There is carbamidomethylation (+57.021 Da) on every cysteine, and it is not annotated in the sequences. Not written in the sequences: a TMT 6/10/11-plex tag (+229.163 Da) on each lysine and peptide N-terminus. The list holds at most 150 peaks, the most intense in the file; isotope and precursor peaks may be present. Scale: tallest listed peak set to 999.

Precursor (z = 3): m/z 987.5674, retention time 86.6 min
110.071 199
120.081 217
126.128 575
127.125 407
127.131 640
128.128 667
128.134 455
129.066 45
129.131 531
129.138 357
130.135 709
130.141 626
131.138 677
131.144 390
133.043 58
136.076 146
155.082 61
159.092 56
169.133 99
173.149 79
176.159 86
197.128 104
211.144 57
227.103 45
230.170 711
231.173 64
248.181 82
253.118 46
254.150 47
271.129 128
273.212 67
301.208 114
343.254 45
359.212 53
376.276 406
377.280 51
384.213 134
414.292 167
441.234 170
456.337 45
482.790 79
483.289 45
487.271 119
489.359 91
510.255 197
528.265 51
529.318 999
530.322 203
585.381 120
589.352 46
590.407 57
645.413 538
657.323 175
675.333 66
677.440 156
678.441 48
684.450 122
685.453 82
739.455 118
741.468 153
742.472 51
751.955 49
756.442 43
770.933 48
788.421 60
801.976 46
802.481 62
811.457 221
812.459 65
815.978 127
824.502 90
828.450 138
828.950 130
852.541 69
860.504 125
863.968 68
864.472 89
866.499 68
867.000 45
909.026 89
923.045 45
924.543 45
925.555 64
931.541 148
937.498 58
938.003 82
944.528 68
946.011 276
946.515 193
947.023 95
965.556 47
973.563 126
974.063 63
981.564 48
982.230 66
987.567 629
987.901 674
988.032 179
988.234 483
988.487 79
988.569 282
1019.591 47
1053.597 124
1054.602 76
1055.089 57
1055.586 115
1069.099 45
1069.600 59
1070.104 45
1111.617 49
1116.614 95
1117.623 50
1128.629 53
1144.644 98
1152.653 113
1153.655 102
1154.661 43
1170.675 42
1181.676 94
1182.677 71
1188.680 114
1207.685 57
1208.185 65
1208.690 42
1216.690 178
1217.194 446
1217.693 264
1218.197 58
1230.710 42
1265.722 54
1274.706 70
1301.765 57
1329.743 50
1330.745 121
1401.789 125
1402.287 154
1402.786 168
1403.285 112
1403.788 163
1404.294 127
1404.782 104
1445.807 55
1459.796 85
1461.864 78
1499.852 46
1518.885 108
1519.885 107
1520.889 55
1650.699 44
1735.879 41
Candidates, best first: {"ALDPLLYEKETLEYFSTLK": "99%"}
Chemical formula: C131[13C]12H225N24[15N]3O39 | Calculated monoisotopic mass: 2959.6767 Da | Intensity explained: 63% | Measured neutral mass: 2959.680 Da
Fragment matches: 120.081 -> imm F | 126.128 -> reporter ion | 127.125 -> reporter ion | 127.131 -> reporter ion | 128.128 -> reporter ion | 128.134 -> reporter ion | 129.131 -> reporter ion | 129.138 -> reporter ion | 130.135 -> reporter ion | 130.141 -> reporter ion | 131.138 -> reporter ion | 131.144 -> reporter ion | 136.076 -> imm Y | 230.170 -> whole tag | 231.173 -> whole tag M+1 | 273.212 -> a1 | 301.208 -> b1 | 376.276 -> y1 | 377.280 -> y1 M+1 | 414.292 -> b2 | 489.359 -> y2 | 529.318 -> b3 | 530.322 -> b3 M+1 | 590.407 -> y3 | 677.440 -> y4 | 678.441 -> y4 M+1 | 739.455 -> b5 | 811.457 -> y16³⁺ | 815.978 -> b10²⁺ | 824.502 -> y5 | 852.541 -> b6 | 866.499 -> b11²⁺ | 867.000 -> b11²⁺ M+1 | 909.026 -> y11²⁺ | 923.045 -> b12²⁺ | 981.564 -> prec-H2O³⁺ | 987.567 -> prec³⁺ | 987.901 -> prec³⁺ M+1 | 988.234 -> prec³⁺ M+2 | 988.569 -> prec³⁺ M+3 | 1055.089 -> y13²⁺ | 1055.586 -> y13²⁺ M+1 | 1069.099 -> b14²⁺ | 1069.600 -> b14²⁺ M+1 | 1070.104 -> b14²⁺ M+2 | 1111.617 -> y14²⁺ | 1116.614 -> y7 | 1117.623 -> y7 M+1 | 1144.644 -> b8 | 1207.685 -> y16-H2O²⁺ | 1208.185 -> y16-H2O²⁺ M+1 | 1208.690 -> y16-H2O²⁺ M+2 | 1216.690 -> y16²⁺ | 1217.194 -> y16²⁺ M+1 | 1217.693 -> y16²⁺ M+2 | 1218.197 -> y16²⁺ M+3 | 1330.745 -> y9 | 1459.796 -> y10

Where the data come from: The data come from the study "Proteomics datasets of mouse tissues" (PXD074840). The sample is from Mus musculus. Tissue lysis in RIPA, acetone precipitation, trypsin digestion, TMT11plex labelling, ZIC-HILIC glycopeptide enrichment; Vanquish Neo nanoLC, Orbitrap Exploris 240, DDA stepped HCD. Protease used: trypsin. Setup: Orbitrap Exploris 240, HCD.